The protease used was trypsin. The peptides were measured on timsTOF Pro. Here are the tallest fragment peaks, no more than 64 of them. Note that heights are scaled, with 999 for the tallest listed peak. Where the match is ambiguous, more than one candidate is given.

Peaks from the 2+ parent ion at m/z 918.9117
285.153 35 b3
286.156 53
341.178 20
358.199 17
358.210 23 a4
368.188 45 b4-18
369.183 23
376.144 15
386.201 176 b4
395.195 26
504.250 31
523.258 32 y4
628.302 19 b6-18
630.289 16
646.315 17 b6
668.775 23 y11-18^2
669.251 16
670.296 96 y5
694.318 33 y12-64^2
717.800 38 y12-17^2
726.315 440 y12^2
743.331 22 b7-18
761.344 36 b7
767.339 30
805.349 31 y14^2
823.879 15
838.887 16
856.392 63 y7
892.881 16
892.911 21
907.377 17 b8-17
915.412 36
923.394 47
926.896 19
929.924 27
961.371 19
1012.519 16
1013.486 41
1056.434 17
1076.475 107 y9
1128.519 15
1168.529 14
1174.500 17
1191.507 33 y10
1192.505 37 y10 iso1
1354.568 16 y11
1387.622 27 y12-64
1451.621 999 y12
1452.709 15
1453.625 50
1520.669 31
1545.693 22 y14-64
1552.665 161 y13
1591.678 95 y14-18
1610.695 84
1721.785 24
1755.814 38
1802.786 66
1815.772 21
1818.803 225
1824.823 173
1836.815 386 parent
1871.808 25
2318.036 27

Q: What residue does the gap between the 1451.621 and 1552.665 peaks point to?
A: Spacing 101.044 -> threonine (T), residue mass 101.048.

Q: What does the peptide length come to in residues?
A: Its length is 16 residues.

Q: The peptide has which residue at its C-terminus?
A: Arginine, symbol R.

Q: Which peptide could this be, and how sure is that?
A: NLGTPYDYGSVM(ox)QYGR, high

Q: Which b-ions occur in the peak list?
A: b3, b4, b6 and b7.

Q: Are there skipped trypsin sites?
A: No missed sites.

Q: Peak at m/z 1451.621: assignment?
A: m/z 1451.621 is assigned as y12, that is, the last 12 residues (PYDYGSVMQYGR), charge 1+.